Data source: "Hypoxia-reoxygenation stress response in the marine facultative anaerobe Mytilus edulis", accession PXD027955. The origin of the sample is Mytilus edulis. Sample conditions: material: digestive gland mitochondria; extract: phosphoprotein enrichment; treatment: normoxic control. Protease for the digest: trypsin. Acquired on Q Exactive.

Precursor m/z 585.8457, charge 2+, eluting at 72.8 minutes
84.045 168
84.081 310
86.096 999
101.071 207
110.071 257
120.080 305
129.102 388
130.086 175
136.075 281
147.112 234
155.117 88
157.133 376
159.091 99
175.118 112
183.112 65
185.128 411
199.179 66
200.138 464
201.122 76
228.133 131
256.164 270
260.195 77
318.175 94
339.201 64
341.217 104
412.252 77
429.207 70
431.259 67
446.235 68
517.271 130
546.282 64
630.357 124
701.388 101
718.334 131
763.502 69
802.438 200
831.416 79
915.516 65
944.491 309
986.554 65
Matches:
  ALALTALAQNGK - confident
Calculated mass: 1169.6768 Da
Precursor mass error: +0.0 ppm
Bond coverage: 9 of 11
Order not fixed by the main ion series: A1-L2, N10-G11
Matched peaks:
84.045	imm Q-17
84.081	imm K-17
86.096	imm L/I
101.071	imm Q
129.102	y1-18
130.086	y1-17
147.112	y1
157.133	a2
185.128	b2
256.164	b3
318.175	y3
429.207	y4-17
446.235	y4
517.271	y5
630.357	y6
701.388	y7
802.438	y8
915.516	y9
986.554	y10